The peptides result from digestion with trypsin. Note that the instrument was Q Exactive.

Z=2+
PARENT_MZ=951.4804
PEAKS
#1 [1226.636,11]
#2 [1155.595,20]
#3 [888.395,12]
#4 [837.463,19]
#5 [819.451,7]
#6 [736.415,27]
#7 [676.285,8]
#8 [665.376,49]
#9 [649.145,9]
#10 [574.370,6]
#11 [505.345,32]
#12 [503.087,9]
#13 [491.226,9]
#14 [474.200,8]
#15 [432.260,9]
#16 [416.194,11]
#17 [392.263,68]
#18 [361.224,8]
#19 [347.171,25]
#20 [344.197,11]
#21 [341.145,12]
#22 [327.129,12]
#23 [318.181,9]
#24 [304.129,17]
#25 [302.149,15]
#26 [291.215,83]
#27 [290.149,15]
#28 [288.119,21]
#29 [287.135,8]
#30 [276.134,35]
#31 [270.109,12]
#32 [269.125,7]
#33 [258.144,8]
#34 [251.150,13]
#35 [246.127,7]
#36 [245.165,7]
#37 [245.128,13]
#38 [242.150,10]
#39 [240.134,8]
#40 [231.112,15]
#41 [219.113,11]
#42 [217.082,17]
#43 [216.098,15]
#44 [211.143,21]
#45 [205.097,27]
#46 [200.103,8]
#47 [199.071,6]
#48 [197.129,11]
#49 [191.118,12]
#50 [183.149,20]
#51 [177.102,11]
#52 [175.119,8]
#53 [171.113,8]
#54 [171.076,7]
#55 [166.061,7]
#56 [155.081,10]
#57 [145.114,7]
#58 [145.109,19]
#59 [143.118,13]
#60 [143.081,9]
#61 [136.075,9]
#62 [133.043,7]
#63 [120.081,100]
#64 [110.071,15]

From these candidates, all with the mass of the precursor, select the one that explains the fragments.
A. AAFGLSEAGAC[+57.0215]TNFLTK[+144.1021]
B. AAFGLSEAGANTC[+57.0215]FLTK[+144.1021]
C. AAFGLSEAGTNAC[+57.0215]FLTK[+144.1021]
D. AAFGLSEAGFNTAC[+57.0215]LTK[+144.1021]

D, peptide AAFGLSEAGFNTAC[+57.0215]LTK[+144.1021].

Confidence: 99%
Annotated peaks:
- y1, 291.215
- y2, 392.263
- y3, 505.345
- y4, 665.376
- y5, 736.415
- y6, 837.463
- y9, 1155.595
- y10, 1226.636
- b2, 143.081
- b3, 290.149
- b4, 347.171
- y6-H2O, 819.451
- internal GL-CO, 143.118
- internal GL, 171.113
- internal FG-CO, 177.102
- internal AF-CO, 191.118
- internal SE-H2O, 199.071
- internal FG, 205.097
- internal NT, 216.098
- internal SE, 217.082
- internal AF, 219.113
- internal GLS-H2O, 240.134
- internal GLS, 258.144
- internal NTA-H2O, 269.125
- internal SEA-H2O, 270.109
- internal AFG, 276.134
- internal NTA, 287.135
- internal SEA, 288.119
- internal FGL, 318.181
- immonium F, 120.081
- immonium C(cam), 133.043
- cleaved tag, 145.109